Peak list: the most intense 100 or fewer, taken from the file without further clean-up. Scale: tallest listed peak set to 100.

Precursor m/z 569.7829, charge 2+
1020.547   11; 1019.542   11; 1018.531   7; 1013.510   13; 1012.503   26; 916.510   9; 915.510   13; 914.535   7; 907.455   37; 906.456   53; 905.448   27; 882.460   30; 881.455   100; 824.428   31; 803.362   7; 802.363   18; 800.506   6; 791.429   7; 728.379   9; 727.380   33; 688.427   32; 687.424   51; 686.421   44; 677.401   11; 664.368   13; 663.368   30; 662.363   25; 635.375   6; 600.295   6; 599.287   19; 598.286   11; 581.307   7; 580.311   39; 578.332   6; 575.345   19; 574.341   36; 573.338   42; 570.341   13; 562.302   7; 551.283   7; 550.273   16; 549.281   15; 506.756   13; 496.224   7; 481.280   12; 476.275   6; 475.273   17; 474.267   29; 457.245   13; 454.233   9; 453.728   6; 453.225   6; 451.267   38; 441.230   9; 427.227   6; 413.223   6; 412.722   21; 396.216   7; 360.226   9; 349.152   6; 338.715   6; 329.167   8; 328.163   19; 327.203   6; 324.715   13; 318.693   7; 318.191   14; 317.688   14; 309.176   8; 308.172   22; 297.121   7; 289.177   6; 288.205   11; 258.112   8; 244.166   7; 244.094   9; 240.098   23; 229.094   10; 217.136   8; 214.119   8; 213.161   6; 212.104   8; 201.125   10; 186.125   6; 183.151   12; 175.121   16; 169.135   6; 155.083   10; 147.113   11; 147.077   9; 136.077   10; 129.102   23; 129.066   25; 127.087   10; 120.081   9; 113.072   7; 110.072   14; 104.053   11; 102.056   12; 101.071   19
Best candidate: EQGPFEYLR
Estimated confidence: 99%
Modified residues: none | Chemical formula: C52H75N13O16 | Precursor error: +5.1 ppm | Source protein: Type 2 DNA topoisomerase 6 subunit B (top6B, Q6LYK2) | Residues: 191-199 | Taxon: Methanococcus maripaludis | Neutral mass: 1137.551 Da | Order not fixed by the main ion series: E1-Q2
Assignments: y1 +R (175.12), y2 +L (288.21), y3 +Y (451.27), y4 +E (580.31), y5 +F (727.38), y6 +P (824.43), y6^2 (412.72), y7 +G (881.46), y7^2 (441.23), b2 +EQ (258.11), y4-H2O (562.30), b2-H2O (240.10), b3-H2O (297.12), a1 (102.06), imm(Q) (101.07), imm(F) (120.08), imm(Y) (136.08), y6^2 iso1 (413.22), y5 iso1 (728.38), y7 iso1 (882.46)
Likely also present: GLHPSGLQDILVNNVK/3 at m/z 568.66, with y1 (147.11), b3 (308.17), y3 (360.23), y4 (474.27), b6 (549.28), y5 (573.34), b7 (662.36), y6 (686.42), b9 (905.45), y8 (914.54), b10 (1018.53)

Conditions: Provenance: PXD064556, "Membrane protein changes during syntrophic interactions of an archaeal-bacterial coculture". Organisms in this study: Nitratidesulfovibrio vulgaris str. Hildenborough and Methanococcus maripaludis S2. Conditions of this sample: treatment: monoculture; material: whole cells; medium: CCMA medium, anaerobic, 37 °C; time: stationary phase. Proteolysis was carried out with trypsin. Acquisition: HCD on Orbitrap Exploris 480.